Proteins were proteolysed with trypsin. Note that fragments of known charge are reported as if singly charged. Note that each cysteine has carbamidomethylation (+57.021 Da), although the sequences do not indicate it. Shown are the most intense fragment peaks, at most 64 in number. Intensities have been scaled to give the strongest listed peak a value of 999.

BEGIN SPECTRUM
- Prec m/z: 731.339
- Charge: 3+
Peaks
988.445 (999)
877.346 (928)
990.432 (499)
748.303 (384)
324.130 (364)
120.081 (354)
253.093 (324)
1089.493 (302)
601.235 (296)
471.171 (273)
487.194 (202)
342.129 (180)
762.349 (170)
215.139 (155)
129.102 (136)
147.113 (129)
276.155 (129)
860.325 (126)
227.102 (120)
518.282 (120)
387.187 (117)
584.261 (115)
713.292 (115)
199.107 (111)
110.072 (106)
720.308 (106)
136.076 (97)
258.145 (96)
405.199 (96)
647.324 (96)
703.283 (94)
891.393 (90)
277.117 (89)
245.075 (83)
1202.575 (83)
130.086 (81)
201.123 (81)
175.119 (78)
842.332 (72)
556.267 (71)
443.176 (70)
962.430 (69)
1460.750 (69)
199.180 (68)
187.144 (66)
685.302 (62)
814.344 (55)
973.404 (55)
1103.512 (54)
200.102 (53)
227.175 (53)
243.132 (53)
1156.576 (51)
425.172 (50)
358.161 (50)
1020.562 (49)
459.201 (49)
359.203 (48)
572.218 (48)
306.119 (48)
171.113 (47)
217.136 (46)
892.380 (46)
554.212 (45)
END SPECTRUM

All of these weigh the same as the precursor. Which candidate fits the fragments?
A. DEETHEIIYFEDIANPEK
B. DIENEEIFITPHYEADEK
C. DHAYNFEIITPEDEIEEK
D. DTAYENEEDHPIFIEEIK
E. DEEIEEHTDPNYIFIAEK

C, DHAYNFEIITPEDEIEEK. For the b and y ions, the match counts are 3 for A, 10 for B, 18 for C, 2 for D and 4 for E.

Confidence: 99%
Ion assignments: 147.113 -> y1 | 276.155 -> y2 | 405.199 -> y3 | 518.282 -> y4 | 647.324 -> y5 | 762.349 -> y6 | 891.393 -> y7 | 988.445 -> y8 | 1089.493 -> y9 | 1202.575 -> y10 | 253.093 -> b2 | 324.130 -> b3 | 487.194 -> b4 | 601.235 -> b5 | 748.303 -> b6 | 877.346 -> b7 | 990.432 -> b8 | 1103.512 -> b9 | 129.102 -> y1-H2O | 130.086 -> y1-NH3 | 258.145 -> y2-H2O | 387.187 -> y3-H2O | 306.119 -> b3-H2O | 860.325 -> b7-NH3 | 973.404 -> b8-NH3 | 459.201 -> a4 | 720.308 -> a6 | 962.430 -> a8 | 171.113 -> TP-CO internal | 187.144 -> IT-CO internal | 199.107 -> TP internal | 199.180 -> II-CO internal | 215.139 -> IT internal | 227.102 -> PE internal | 227.175 -> II internal | 243.132 -> EI internal | 245.075 -> ED internal | 277.117 -> FE internal | 342.129 -> PED internal | 358.161 -> DEI internal | 443.176 -> TPED internal | 471.171 -> PEDE internal | 110.072 -> imm(H) | 120.081 -> imm(F) | 136.076 -> imm(Y)